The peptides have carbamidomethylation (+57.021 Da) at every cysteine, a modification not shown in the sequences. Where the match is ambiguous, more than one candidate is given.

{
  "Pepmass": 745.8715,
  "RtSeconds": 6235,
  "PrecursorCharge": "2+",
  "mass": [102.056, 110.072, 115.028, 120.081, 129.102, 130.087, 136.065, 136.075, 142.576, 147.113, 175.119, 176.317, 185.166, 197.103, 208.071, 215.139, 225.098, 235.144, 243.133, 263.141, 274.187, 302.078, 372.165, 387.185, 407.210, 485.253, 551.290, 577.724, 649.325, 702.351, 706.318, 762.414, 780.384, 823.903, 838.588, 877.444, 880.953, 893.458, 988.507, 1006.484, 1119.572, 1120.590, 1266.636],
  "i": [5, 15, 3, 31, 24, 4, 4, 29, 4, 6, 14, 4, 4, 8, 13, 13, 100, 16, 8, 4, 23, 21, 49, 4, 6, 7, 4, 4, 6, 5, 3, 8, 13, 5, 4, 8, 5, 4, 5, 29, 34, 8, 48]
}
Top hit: SHFLEDILEMTR
How sure: high
Other contenders: none
Mods: none; Formula: C65H103N17O21S; Monoisotopic mass: 1489.7235 Da; Bonds covered: 9 of 11; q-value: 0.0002
Annotation:
102.06 immonium E
110.07 immonium H
120.08 immonium F
175.12 y1
197.10 a2
215.14 internal LE-CO
225.10 b2
243.13 internal LE
372.17 b3
407.21 y3
485.25 b4
551.29 y9-H2O++
649.33 y5
702.35 y11++
762.41 y6
877.44 y7
1006.48 y8
1119.57 y9
1266.64 y10

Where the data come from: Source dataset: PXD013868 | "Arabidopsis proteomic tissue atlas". Organism of origin: Arabidopsis thaliana. Sample conditions: strain: Columbia-0; genotype: wild type. Protein cleavage by trypsin. Instrument: Q Exactive HF, HCD.